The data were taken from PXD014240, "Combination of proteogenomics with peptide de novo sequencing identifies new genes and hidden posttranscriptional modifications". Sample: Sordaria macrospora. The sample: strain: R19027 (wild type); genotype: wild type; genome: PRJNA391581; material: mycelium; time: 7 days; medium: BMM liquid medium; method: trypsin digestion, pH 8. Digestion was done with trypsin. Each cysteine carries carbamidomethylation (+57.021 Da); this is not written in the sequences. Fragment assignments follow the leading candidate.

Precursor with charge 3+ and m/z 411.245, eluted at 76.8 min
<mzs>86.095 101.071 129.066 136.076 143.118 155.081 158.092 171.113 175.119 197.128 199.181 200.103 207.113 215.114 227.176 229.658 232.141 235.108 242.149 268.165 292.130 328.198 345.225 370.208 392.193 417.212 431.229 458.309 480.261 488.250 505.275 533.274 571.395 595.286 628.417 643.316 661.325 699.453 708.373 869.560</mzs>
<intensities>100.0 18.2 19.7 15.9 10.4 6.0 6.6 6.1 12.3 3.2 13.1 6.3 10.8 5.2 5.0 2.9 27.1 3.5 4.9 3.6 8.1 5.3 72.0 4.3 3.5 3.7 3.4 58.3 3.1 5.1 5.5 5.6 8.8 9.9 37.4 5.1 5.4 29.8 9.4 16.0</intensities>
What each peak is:
y(1) +R: 175.119
y(2) +G: 232.141
y(3) +L: 345.225
y(4) +I: 458.309
y(4)++: 229.658
y(5) +L: 571.395
y(6) +G: 628.417
y(7) +A: 699.453
y(9) +GL: 869.560
b(2) +GA: 129.066
b(3) +A: 200.103
b(6) +YGL: 533.274
b(8) +AG: 661.325
y(1)-NH3: 158.092
y(2)-NH3: 215.114
y(3)-NH3: 328.198
b(8)-H2O: 643.316
a(2): 101.071
a(6): 505.275
int(GL-CO): 143.118
int(GL): 171.113
int(LI-CO): 199.181
int(AY-CO): 207.113
int(LI): 227.176
int(AY): 235.108
int(GLA): 242.149
int(AYG): 292.130
immonium L/I: 86.095
immonium Y: 136.076
Shortlist: {"GAAYGLAGLILGR": "99%"}
PTMs: none | Chemical formula: C56H94N16O15 | Calculated mass: 1230.7085 Da | Intensity explained: 90% | Cleavages seen: 10 of 12 | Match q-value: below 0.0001 | Protein match: eIF-2-alpha kinase activator GCN1 (SMACR_07644, A0A8S8ZWV6) | Neutral mass: 1230.713 Da